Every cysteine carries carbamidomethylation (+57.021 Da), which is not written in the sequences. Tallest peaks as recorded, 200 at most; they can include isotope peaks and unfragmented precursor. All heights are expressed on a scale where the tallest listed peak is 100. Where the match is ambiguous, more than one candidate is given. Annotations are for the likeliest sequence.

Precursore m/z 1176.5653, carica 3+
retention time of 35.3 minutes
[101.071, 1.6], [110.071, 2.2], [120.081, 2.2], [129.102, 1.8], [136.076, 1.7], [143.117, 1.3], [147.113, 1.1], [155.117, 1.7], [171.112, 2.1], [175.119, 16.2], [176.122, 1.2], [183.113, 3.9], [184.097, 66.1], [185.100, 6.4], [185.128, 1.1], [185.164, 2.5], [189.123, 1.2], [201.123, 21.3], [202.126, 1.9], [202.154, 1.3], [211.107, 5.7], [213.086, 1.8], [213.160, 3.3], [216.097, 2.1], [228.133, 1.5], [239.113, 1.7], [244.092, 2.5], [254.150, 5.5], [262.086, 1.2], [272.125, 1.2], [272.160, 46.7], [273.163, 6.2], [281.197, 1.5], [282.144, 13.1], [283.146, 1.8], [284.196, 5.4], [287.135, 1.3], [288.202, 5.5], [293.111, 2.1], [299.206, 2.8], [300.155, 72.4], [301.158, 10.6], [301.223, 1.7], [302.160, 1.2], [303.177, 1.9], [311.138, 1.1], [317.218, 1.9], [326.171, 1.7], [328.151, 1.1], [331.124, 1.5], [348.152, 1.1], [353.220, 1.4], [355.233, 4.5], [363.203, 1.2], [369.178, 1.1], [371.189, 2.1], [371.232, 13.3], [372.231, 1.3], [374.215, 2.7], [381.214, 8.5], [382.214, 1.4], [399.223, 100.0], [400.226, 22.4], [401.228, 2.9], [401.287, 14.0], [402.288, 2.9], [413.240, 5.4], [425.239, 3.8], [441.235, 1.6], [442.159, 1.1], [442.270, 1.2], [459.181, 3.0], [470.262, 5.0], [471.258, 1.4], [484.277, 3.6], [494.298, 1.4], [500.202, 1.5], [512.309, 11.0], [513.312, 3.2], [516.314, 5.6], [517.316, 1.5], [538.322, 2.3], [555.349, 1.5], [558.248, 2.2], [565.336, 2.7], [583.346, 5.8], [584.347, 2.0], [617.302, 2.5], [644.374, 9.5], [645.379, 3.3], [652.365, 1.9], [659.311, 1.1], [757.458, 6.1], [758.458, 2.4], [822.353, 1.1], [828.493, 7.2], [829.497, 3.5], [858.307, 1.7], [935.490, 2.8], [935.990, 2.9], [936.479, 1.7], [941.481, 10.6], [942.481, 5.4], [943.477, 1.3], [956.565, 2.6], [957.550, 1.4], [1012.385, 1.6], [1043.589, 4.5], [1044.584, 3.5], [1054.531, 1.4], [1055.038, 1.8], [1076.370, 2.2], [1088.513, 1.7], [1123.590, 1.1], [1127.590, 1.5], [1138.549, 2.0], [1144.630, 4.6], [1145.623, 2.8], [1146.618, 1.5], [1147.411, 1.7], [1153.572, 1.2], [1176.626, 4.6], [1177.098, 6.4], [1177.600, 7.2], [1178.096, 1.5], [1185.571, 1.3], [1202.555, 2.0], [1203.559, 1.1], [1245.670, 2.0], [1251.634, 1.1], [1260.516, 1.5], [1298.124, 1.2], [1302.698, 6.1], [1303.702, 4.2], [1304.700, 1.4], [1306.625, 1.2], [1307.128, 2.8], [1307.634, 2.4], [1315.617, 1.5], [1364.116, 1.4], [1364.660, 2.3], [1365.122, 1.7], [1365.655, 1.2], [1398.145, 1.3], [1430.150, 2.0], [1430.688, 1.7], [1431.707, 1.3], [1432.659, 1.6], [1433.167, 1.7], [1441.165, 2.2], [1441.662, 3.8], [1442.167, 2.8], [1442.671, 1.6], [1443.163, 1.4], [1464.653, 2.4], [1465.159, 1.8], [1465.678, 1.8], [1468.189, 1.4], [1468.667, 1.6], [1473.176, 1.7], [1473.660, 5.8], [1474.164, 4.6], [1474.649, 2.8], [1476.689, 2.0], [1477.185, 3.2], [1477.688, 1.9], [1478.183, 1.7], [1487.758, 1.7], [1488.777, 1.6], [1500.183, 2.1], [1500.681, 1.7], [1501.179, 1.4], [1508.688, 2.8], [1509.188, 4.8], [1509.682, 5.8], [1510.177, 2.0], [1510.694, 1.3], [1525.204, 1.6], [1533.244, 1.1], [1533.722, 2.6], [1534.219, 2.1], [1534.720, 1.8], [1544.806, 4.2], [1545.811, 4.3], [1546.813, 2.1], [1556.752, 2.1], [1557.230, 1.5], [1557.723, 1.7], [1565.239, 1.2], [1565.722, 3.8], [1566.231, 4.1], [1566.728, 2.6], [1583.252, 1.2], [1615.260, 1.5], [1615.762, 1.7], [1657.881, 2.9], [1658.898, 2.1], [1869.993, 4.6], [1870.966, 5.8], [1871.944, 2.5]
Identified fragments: 175.119 y1, 288.202 y2, 401.287 y3, 516.314 y4, 644.374 y5, 757.458 y6, 828.493 y7, 956.565 y8, 1043.589 y9, 1144.630 y10, 1245.670 y11, 1302.698 y12, 1487.758 y14, 1544.806 y15, 1657.881 y16, 1869.993 y18, 935.490 y18++, 1054.531 y20++, 1306.625 y24++, 1364.116 y25++, 1473.176 y27++, 1508.688 y28++, 1565.239 y29++, 300.155 b2, 399.223 b3, 512.309 b4, 583.346 b5, 470.262 y8-NH3++, 1127.590 y10-NH3, 1298.124 y24-NH3++, 1441.165 y27-CH4SO++, 1464.653 y27-NH3++, 1476.689 y28-CH4SO++, 1500.183 y28-NH3++, 282.144 b2-H2O, 381.214 b3-H2O, 494.298 b4-H2O, 565.336 b5-H2O, 652.365 b6-H2O, 201.123 a1, 272.160 a2, 371.232 a3, 555.349 a5, 143.117 int. AV-CO, 171.112 int. AV, 185.128 int. LA, 185.164 int. VL-CO, 213.086 int. PD, 213.160 int. VL, 216.097 int. SQ, 228.133 int. IGG, 239.113 int. HT, 244.092 int. NE, 262.086 int. NM[Oxidation], 284.196 int. AVL, 287.135 int. QGT, 326.171 int. PDI, 355.233 int. AVLA, 101.071 imm(Q), 110.071 imm(H), 176.122 y1 iso1, 202.126 a1 iso1, 273.163 a2 iso1, 283.146 b2-H2O iso1, 301.158 b2 iso1, 302.160 b2 iso2, 382.214 b3-H2O iso1, 400.226 b3 iso1, 401.228 b3 iso2, 402.288 y3 iso1, 513.312 b4 iso1, 517.316 y4 iso1, 584.347 b5 iso1, 645.379 y5 iso1, 758.458 y6 iso1, 829.497 y7 iso1, 935.990 y18++ iso1, 1044.584 y9 iso1, 1055.038 y20++ iso1, 1145.623 y10 iso1, 1146.618 y10 iso2, 1303.702 y12 iso1, 1304.700 y12 iso2, 1307.128 y24++ iso1, 1307.634 y24++ iso2, 1441.662 y27-CH4SO++ iso1, 1442.167 y27-CH4SO++ iso2, 1442.671 y27-CH4SO++ iso3, 1465.159 y27-NH3++ iso1, 1477.185 y28-CH4SO++ iso1, 1477.688 y28-CH4SO++ iso2, 1478.183 y28-CH4SO++ iso3, 1500.681 y28-NH3++ iso1, 1501.179 y28-NH3++ iso2, 1509.188 y28++ iso1, 1509.682 y28++ iso2, 1510.177 y28++ iso3, 1545.811 y15 iso1, 1546.813 y15 iso2, 1658.898 y16 iso1
Proposed sequence: K[Succinyl]AVLASMDNENM[Oxidation]HTPDIGGQGTTSQAIQDIIR
Estimated confidence: 0.55
Next best: K[Succinyl]AVLASM[Oxidation]DNENMHTPDIGGQGTTSQAIQDIIR, probability 0.40
Protein: Isocitrate dehydrogenase [NAD] subunit gamma 1, mitochondrial (Idh3g, P70404) | Position in protein: 350-381

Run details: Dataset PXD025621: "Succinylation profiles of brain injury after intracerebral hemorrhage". Sampled organism(s): Mus musculus. The study asks how lysine succinylation of brain proteins changes after intracerebral hemorrhage in mice. Hemorrhage was induced by collagenase injection into the left striatum, with saline-injected sham controls. Brain tissue was taken 3 days later for label-free quantitative succinylproteomics, with three biological replicates per group. Conditions of this sample: strain: C57BL/6; material: brain tissue; treatment: sham (saline injection); time: 3 days after surgery; extract: succinyllysine-enriched peptides. The protein sample was treated with trypsin for digestion. Fragmentation: HCD; instrument: Q Exactive HF.